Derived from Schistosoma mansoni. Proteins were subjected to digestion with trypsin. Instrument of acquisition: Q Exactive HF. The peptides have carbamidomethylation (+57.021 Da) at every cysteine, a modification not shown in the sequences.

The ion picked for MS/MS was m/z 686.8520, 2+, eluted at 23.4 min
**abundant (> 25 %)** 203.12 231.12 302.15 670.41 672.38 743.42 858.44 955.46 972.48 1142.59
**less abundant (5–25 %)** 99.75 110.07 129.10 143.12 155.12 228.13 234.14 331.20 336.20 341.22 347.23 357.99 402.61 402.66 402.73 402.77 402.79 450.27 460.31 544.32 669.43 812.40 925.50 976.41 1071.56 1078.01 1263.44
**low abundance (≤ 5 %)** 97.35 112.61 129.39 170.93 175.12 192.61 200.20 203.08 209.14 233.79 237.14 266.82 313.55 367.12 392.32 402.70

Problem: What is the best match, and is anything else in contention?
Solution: VMAVNDAGAGRPSK (very high)

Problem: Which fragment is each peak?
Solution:
234.14,y2
331.20,y3
544.32,y5
672.38,y7
743.42,y8
858.44,y9
972.48,y10
1071.56,y11
1142.59,y12
231.12,b2
302.15,b3
129.10,y1-H2O
955.46,y10-NH3
203.12,a2
203.08,internal MA

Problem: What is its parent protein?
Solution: non-specific serine/threonine protein kinase (A0A5K4ELN3), residues 2842 to 2855; it is shared, with other genes numbering 1.

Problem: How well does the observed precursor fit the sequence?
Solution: With a calculated m/z of 686.8537, the error comes to -2.5 ppm.